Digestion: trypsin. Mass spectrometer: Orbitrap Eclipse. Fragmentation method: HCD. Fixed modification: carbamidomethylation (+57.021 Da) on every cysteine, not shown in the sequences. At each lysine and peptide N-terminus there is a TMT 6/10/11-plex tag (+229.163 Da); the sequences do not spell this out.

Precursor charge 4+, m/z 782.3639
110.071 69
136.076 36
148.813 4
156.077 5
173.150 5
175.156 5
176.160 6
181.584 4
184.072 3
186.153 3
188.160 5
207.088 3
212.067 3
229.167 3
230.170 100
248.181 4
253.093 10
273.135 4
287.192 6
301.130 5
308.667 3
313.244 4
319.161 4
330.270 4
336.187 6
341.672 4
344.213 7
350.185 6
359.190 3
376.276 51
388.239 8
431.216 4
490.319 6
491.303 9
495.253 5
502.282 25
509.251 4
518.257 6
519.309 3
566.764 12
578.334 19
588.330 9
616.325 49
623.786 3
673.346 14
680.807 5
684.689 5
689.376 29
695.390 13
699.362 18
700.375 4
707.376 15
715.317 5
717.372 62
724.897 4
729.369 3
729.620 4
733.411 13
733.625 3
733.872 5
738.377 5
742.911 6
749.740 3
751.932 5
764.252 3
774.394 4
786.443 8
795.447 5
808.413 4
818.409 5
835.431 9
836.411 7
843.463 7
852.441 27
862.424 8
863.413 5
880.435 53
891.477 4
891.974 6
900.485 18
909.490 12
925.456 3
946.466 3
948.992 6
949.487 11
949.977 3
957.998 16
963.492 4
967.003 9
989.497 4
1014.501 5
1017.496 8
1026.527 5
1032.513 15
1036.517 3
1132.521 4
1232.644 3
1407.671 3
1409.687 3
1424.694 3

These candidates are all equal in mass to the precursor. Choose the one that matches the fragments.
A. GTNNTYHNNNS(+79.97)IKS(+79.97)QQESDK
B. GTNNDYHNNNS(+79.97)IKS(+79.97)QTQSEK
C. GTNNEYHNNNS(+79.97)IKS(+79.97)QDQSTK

The answer is A. Matches (b and y ions) = 14 for A, 5 for B and 5 for C.

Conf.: almost certain
Fragment matches: [(110.071, "H immonium"), (136.076, "Y immonium"), (230.170, "intact tag"), (273.135, "int YH-CO"), (287.192, "b1"), (301.130, "int YH"), (376.276, "y1"), (388.239, "b2"), (491.303, "y2"), (502.282, "b3"), (509.251, "b7(2+)"), (578.334, "y3"), (588.330, "a4"), (616.325, "b4"), (689.376, "a5"), (695.390, "y8-H3PO4(2+)"), (699.362, "b5-H2O"), (707.376, "y4"), (717.372, "b5"), (751.932, "y9-H3PO4(2+)"), (818.409, "y5-NH3"), (835.431, "y5"), (852.441, "a6"), (862.424, "b6-H2O"), (863.413, "b6-NH3"), (880.435, "b6"), (946.466, "y6-NH3"), (963.492, "y6"), (989.497, "a7"), (1017.496, "b7"), (1032.513, "y7-H3PO4")]